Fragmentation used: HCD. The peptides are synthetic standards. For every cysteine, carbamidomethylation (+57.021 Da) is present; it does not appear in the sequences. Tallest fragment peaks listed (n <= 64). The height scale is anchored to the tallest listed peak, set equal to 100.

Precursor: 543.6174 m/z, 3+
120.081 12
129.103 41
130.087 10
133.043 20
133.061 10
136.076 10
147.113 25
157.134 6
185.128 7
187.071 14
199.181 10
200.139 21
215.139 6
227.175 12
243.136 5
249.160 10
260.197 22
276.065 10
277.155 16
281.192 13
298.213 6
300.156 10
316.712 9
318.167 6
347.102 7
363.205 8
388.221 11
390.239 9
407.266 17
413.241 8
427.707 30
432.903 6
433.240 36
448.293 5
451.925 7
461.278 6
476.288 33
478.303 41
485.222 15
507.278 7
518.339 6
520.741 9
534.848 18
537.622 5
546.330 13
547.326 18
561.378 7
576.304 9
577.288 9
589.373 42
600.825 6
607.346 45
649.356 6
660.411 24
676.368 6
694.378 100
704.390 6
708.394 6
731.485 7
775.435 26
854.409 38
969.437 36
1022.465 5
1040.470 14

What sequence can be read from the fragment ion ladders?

Precursor record: m/z 543.6174 | charge 3+ | neutral mass 1627.830 Da.

The y ions, taken from the C-terminus, build up from water plus a proton (19.018):
y1 147.113: +128.095 = K
y2 260.197: +113.084 = L/I
y3 407.266: +147.069 = F
y4 478.303: +71.037 = A
y5 607.346: +129.043 = E
y6 694.378: +87.032 = S
y7 854.409: +160.031 = C(+57.02)
y8 969.437: +115.028 = D
y9 1040.470: +71.033 = A
Gap between the last y ion and the whole peptide (MH+): 588.37 = a gap (residues unknown)

We read the b series from the N-terminus, starting from a proton (1.007):
b2 200.139: +199.132 = a gap consistent with A + K
b3 363.205: +163.066 = Y
b4 476.288: +113.083 = L/I
b5 589.373: +113.085 = L/I
b6 660.411: +71.038 = A
b7 775.435: +115.024 = D

That gives [199.132 Da]YLLADCSEAFLK; these steps do not settle the rest. L is written for L/I.

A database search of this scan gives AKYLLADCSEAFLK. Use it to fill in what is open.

- AK: calculated 199.132, observed 199.132
Calculated mass 1627.828 Da; observed 1627.830 Da.

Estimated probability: 99%
Interpreted peaks:
m/z 120.081: immonium F
m/z 129.103: y1-H2O
m/z 130.087: y1-NH3
m/z 133.043: immonium C(cam)
m/z 136.076: immonium Y
m/z 147.113: y1
m/z 157.134: internal LA-CO
m/z 185.128: internal LA
m/z 187.071: internal AD
m/z 199.181: internal LL-CO
m/z 200.139: b2
m/z 227.175: internal LL
m/z 249.160: internal YL-CO
m/z 260.197: y2
m/z 276.065: internal DC
m/z 277.155: internal YL
m/z 298.213: internal LLA
m/z 300.156: internal LAD
m/z 347.102: internal ADC
m/z 363.205: b3
m/z 388.221: b7++
m/z 390.239: y3-NH3
m/z 407.266: y3
m/z 413.241: internal LLAD
m/z 427.707: y7++
m/z 448.293: a4
m/z 461.278: y4-NH3
m/z 476.288: b4
m/z 478.303: y4
m/z 485.222: y8++
m/z 520.741: y9++
m/z 561.378: a5
m/z 577.288: y10++
m/z 589.373: b5
m/z 607.346: y5
m/z 660.411: b6
m/z 676.368: y6-H2O
m/z 694.378: y6
m/z 775.435: b7
m/z 854.409: y7
m/z 969.437: y8
m/z 1022.465: y9-H2O
m/z 1040.470: y9